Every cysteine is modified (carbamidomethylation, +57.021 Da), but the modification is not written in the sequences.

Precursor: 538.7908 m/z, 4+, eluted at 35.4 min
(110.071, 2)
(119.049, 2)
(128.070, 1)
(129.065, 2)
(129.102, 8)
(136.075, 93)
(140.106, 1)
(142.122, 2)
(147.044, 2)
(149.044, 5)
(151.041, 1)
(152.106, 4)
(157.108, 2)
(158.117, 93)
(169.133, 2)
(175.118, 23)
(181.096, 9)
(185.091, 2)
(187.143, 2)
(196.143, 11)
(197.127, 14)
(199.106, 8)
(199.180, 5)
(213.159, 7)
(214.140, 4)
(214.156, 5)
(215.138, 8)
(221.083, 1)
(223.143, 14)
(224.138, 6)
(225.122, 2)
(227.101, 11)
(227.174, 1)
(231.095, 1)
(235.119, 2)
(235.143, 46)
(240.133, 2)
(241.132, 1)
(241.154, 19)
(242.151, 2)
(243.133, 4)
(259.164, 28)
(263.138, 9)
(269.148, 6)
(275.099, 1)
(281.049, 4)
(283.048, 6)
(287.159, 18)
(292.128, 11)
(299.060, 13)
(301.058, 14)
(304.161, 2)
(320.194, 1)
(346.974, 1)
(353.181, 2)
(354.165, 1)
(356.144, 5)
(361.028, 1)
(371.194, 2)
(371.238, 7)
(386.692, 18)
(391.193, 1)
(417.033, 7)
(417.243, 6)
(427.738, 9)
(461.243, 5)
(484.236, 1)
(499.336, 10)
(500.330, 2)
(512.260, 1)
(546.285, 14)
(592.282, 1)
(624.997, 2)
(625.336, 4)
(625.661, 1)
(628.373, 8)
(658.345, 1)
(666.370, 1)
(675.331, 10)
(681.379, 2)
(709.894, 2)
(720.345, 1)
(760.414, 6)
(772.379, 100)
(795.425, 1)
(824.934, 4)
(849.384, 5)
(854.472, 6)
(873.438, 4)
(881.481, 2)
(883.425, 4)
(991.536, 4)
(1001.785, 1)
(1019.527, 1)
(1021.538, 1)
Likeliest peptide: VYQLETGLTRHPEEKPVR
Conf.: confident
Modifications: none
Mass error: -4.4 ppm
Backbone bonds with an ion: 12 of 17
From protein: Chondroitin sulfate N-acetylgalactosaminyltransferase 1 (CSGALNACT1, Q8TDX6)
Location: 156-173
Neutral mass: 2151.134 Da
Order not shown by the fragments: V1-Y2, L8-R10, P12-E13, P16-V17
Interpreted peaks: imm H at 110.071; imm Y at 136.075; y1-H2O at 157.108; y1 at 175.118; a2 at 235.143; b2 at 263.138; int. PEE at 356.144; y3 at 371.238; b3 at 391.193; y7²⁺ at 427.738; int. PEEK at 484.236; y4 at 499.336; y5 at 628.373; y11²⁺ at 681.379; y12²⁺ at 709.894; y13²⁺ at 760.414; y14²⁺ at 824.934; y7 at 854.472; y15²⁺ at 881.481; y8 at 991.536

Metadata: Biological source: Homo sapiens. Peptides were generated by digestion with trypsin. These are HCD spectra.